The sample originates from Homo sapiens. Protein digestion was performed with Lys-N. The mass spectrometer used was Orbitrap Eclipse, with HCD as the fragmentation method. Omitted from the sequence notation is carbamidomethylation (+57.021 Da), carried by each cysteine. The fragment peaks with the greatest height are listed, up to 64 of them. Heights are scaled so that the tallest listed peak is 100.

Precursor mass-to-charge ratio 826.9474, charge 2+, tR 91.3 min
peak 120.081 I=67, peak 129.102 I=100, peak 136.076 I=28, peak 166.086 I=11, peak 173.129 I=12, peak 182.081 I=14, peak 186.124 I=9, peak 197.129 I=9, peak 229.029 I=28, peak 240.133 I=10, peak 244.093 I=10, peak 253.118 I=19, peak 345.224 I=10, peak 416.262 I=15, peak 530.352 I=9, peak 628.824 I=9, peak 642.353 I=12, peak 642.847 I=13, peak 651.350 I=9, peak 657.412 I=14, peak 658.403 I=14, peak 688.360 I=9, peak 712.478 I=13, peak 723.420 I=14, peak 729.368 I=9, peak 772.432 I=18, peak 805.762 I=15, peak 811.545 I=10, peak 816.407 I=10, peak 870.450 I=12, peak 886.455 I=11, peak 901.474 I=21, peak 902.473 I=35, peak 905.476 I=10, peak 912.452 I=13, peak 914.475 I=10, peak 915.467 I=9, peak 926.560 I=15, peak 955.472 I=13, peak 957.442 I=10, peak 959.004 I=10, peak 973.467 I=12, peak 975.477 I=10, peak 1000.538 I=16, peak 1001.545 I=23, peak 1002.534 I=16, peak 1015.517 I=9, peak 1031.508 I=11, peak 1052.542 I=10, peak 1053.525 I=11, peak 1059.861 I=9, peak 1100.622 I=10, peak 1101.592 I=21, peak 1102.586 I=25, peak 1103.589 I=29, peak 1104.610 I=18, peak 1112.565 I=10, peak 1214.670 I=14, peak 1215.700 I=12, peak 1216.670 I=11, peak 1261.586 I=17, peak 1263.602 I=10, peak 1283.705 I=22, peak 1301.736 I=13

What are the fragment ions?
182.081 (y1), 253.118 (y2), 712.478 (b6), 811.545 (b7), 926.560 (b8), 1100.622 (b10), 1214.670 (b11), 651.350 (b12++), 1283.705 (b12-H2O), 642.353 (b12-H2O++), 642.847 (b12-NH3++), 120.081 (imm F), 136.076 (imm Y)

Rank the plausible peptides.
KPLFIIVDSSNSVAY
Match confidence: secure
Alternative assignments: -
Probable co-eluting peptide: KWNTDNTLGTEITVEDQLARGL [z=3] - 345.224 (y3), 416.262 (y4), 772.432 (y7), 901.474 (y8), 973.467 (b8), 1000.538 (y9), 1101.592 (y10)